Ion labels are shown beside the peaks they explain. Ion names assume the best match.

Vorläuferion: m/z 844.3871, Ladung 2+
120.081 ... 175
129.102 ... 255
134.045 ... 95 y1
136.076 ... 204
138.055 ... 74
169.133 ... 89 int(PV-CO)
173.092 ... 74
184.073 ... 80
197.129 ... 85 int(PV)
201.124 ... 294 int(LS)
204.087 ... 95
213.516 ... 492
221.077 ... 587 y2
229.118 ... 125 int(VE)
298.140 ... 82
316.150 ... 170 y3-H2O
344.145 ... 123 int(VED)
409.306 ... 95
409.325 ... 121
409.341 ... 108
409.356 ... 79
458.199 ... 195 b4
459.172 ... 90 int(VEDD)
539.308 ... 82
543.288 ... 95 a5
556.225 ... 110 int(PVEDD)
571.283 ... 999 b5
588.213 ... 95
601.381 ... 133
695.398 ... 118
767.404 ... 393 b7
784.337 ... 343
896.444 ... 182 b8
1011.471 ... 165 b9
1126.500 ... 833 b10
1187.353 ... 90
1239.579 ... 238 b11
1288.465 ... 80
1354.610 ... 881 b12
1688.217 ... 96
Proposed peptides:
- RDGELPVEDDIDLSD (confidence 99%)
Error: +0.7 ppm; Share of listed intensity explained: 66%; From protein: Protein disulfide-isomerase A6 (PDIA6, Q15084); Taxon: Homo sapiens; Neutral mass: 1686.760 Da; Stretches of unproven order: R1-E4, P6-V7

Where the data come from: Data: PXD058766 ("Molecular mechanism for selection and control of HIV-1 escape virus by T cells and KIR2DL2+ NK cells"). Species in the dataset: Homo sapiens and Human immunodeficiency virus 1. Experimental condition: strain: CD4.221-C*12:02; material: B lymphoblastoid cells; treatment: HIV-1 NL4-3 PolV472A infection; genotype: virus Pol V472A mutant; time: 3 days post infection; extract: HLA class I peptides (W6/32 immunoprecipitation); fraction: odd fraction pool. Measurement was carried out with no protease digestion. Instrument = Q Exactive HF.